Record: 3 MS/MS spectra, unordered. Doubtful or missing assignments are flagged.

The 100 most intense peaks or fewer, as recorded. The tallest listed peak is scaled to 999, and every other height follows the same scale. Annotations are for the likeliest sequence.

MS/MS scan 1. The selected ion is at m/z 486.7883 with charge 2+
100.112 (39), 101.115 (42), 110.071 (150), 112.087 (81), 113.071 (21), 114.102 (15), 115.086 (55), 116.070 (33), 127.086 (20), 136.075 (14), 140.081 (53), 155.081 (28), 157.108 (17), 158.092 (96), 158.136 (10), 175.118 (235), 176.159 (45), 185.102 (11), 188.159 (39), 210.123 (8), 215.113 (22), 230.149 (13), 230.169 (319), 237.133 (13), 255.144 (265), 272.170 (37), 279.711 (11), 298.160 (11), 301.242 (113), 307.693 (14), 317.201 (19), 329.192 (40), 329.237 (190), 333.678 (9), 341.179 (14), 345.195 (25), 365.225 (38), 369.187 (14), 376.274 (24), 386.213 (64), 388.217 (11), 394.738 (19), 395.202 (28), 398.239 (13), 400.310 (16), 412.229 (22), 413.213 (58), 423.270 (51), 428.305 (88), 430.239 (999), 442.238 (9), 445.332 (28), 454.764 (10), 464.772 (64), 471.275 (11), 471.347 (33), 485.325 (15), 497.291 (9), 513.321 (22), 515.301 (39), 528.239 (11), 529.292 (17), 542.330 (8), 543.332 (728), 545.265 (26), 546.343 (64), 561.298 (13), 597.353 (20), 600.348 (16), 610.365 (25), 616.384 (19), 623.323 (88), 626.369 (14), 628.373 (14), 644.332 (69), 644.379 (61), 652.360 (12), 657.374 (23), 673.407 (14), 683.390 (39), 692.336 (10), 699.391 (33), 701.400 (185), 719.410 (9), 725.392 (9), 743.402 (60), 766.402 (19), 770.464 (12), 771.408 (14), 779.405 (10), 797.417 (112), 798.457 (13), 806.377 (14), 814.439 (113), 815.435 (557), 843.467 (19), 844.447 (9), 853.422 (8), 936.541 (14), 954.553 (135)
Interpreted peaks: 175.118 -> y1+, 272.170 -> y2+, 329.192 -> y3+, 430.239 -> y4+, 545.265 -> y5+, 644.332 -> y6+, 329.237 -> b1+, 428.305 -> b2+, 543.332 -> b3+, 644.379 -> b4+, 701.400 -> b5+, 798.457 -> b6+, 157.108 -> y1-H2O+, 158.092 -> y1-NH3+, 255.144 -> y2-NH3+, 412.229 -> y4-H2O+, 413.213 -> y4-NH3+, 528.239 -> y5-NH3+, 626.369 -> b4-H2O+, 683.390 -> b5-H2O+, 301.242 -> a1+, 400.310 -> a2+, 616.384 -> a4+, 673.407 -> a5+, 127.086 -> internal-GP-CO, 155.081 -> internal-GP, 112.087 -> Imm-R-NH3, 230.169 -> tag ion
Likeliest peptide: (+229.16)-VVDTGPR
Match confidence: probable, 95%
Lower-ranked matches: none found
Mods: a TMT 6/10/11-plex tag on the N-terminus; Molecular formula: C39[13C]4H74N11[15N]O13

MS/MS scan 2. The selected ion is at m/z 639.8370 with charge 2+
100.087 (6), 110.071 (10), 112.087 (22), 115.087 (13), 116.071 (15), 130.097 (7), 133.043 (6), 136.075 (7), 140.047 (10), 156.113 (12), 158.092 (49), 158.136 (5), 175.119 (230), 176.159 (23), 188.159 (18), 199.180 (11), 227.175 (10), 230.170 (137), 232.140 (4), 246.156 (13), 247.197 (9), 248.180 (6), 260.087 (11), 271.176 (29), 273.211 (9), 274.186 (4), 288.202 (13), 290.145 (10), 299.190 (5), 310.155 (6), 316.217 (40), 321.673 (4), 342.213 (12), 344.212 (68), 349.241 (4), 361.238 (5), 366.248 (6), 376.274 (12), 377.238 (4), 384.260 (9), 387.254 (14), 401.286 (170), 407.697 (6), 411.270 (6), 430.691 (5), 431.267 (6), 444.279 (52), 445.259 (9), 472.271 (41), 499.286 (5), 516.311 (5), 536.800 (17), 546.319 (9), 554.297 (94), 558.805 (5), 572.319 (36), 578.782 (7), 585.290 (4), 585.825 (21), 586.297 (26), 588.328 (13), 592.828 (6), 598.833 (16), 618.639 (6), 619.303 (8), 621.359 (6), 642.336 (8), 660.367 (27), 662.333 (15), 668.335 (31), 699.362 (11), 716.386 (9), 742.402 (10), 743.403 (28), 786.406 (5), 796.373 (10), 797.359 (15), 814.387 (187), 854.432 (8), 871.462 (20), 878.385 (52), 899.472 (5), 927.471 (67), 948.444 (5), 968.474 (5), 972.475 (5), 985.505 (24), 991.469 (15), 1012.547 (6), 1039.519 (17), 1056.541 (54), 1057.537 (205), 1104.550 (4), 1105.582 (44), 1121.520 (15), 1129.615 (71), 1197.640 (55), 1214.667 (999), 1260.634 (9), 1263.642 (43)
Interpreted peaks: 175.119 -> y1+, 288.202 -> y2+, 401.286 -> y3+, 516.311 -> y4+, 660.367 -> y6+, 344.212 -> b1+, 472.271 -> b2+, 619.303 -> b3+, 878.385 -> b6+, 991.469 -> b7+, 1104.550 -> b8+, 158.092 -> y1-NH3+, 271.176 -> y2-NH3+, 384.260 -> y3-NH3+, 499.286 -> y4-NH3+, 743.403 -> y7-CH4SO+, 871.462 -> y8-CH4SO+, 642.336 -> b4-CH4SO+, 699.362 -> b5-CH4SO+, 814.387 -> b6-CH4SO+, 927.471 -> b7-CH4SO+, 316.217 -> a1+, 444.279 -> a2+, 260.087 -> internal-SGD, 112.087 -> Imm-R-NH3, 230.170 -> tag ion
Likeliest peptide: (+229.16)-NQM(+15.99)SGDLLR
Match confidence: probable, 90%
Lower-ranked matches: none found
Mods: a TMT 6/10/11-plex tag on the N-terminus and oxidation on M3; Molecular formula: C49[13C]4H92N15[15N]O18S

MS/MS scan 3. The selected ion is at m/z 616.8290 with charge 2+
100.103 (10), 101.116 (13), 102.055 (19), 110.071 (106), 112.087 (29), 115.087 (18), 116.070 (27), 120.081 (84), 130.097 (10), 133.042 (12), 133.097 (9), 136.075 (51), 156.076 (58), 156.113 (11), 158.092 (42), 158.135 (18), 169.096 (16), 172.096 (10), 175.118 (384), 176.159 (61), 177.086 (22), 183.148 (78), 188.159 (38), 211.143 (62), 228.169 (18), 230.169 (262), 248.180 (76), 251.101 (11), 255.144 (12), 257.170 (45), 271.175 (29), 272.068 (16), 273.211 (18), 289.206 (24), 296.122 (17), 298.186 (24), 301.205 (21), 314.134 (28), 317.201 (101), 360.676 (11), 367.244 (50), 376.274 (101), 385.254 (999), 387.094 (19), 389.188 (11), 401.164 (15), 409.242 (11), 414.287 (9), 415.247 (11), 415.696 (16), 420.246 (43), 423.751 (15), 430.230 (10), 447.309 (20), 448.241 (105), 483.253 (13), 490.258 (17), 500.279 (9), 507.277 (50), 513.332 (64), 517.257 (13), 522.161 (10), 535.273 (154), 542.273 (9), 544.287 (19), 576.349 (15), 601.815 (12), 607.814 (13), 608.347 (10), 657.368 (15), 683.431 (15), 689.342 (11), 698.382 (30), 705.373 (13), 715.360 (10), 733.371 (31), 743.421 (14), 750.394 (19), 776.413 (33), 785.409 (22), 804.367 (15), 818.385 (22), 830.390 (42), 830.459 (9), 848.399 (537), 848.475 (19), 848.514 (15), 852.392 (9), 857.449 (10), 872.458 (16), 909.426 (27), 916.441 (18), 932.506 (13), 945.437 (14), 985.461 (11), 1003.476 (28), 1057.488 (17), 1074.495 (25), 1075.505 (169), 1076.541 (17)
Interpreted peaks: 175.118 -> y1+, 385.254 -> y3+, 785.409 -> y7+, 448.241 -> b2+, 848.399 -> b6+, 158.092 -> y1-NH3+, 271.175 -> y2-NH3+, 367.244 -> y3-H2O+, 430.230 -> b2-H2O+, 830.390 -> b6-H2O+, 420.246 -> a2+, 183.148 -> internal-PI-CO, 211.143 -> internal-PI, 401.164 -> internal-GDVE, 102.055 -> Imm-E, 112.087 -> Imm-R-NH3, 230.169 -> tag ion
Likeliest peptide: (+229.16)-MSGDVEPIR
Match confidence: uncertain, 40%
Lower-ranked matches: something else (uncertain, 60%)

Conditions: Sample source (organism): Nematostella vectensis. Protease for the digest: trypsin. Data acquired on Q Exactive.